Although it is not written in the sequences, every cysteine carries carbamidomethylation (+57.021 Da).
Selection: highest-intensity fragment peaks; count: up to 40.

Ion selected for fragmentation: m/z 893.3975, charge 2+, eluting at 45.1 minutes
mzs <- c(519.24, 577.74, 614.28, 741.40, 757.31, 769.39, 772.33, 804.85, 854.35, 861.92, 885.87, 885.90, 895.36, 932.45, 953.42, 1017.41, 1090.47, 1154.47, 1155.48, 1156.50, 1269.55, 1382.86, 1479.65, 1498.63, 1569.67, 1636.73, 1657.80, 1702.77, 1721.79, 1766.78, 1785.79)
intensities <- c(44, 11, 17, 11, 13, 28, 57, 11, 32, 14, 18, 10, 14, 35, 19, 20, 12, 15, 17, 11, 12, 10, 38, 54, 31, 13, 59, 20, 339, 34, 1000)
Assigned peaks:
- y(6), 854.35
- y(7), 1017.41
- y(8), 1154.47
- y(8)^2, 577.74
- y(11)^2, 772.33
- b(4), 519.24
- b(6), 769.39
- b(7), 932.45
- y(7)-CH4SO, 953.42
- y(8)-CH4SO, 1090.47
- a(6), 741.40
- parent, 1785.79
- y(8)+i, 1155.48
Assignment: IEFELHYQEM(+15.99)M(+15.99)QR
Confidence: 0.90
Also possible: none
PTMs: oxidation on M10 and oxidation on M11 | Molecular formula: C77H116N20O25S2 | Calculated mass: 1784.7862 Da | Precursor mass error: -3.2 ppm | Intensity explained: 64%

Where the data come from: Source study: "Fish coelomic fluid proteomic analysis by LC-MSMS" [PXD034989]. Proteins were digested with trypsin. MS instrument: timsTOF Pro.